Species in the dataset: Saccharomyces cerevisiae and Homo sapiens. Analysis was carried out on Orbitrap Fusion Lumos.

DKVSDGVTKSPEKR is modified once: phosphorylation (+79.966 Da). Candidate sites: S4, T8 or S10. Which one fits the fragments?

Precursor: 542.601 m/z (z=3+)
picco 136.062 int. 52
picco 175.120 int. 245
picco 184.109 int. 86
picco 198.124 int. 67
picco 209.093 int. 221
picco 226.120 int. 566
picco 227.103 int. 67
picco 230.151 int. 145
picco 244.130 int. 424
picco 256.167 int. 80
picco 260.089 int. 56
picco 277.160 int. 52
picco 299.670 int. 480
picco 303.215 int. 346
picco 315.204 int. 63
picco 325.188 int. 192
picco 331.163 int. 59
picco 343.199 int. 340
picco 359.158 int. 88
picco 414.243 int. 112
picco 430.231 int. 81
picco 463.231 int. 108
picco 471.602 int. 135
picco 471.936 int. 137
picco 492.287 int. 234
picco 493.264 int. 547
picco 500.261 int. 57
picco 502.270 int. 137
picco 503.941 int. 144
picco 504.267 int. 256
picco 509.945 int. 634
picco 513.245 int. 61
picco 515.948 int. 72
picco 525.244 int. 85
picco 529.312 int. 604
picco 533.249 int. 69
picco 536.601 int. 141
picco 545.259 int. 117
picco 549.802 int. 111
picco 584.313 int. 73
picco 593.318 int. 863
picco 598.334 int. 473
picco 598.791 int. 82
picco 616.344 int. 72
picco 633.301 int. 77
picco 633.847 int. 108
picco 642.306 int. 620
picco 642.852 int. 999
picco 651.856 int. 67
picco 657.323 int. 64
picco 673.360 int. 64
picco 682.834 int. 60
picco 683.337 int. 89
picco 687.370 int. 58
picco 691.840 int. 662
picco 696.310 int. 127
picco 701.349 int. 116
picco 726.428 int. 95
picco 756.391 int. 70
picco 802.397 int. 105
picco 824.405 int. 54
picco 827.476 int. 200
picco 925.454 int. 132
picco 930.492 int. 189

Site = S10; peptide = DKVSDGVTKS(+79.97)PEKR. S10 fits y5 at 696.310, b8 at 802.397 and b9 at 930.492; the alternative, T8, fails to. Ion(s) y5 at 696.310, y7 at 925.454 and b9 at 930.492: match for S10, no match for S4.

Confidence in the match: near certain, 99%
Explained peaks: 175.120 is y1; 226.120 is b2-H2O; 227.103 is b2-NH3; 230.151 is internal TK; 244.130 is b2; 260.089 is internal SDG; 299.670 is y5-H3PO4^2; 303.215 is y2; 315.204 is a3; 325.188 is b3-H2O; 343.199 is b3; 359.158 is internal VSDG; 414.243 is y3-H2O; 430.231 is b4; 463.231 is y7^2; 492.287 is y9-H3PO4^2; 500.261 is b10-H3PO4^2; 504.267 is y13^3; 509.945 is precursor-H3PO4^3; 529.312 is y4; 536.601 is precursor-H2O^3; 545.259 is b5; 549.802 is y10-H3PO4^2; 593.318 is y11-H3PO4^2; 598.334 is y5-H3PO4; 598.791 is y10^2; 633.301 is y11-H2O^2; 642.306 is y11^2; 642.852 is y12-H3PO4^2; 673.360 is a7; 682.834 is y12-H2O^2; 683.337 is b7-H2O; 691.840 is y12^2; 696.310 is y5; 701.349 is b7; 726.428 is y6-H3PO4; 802.397 is b8; 824.405 is y6; 827.476 is y7-H3PO4; 925.454 is y7; 930.492 is b9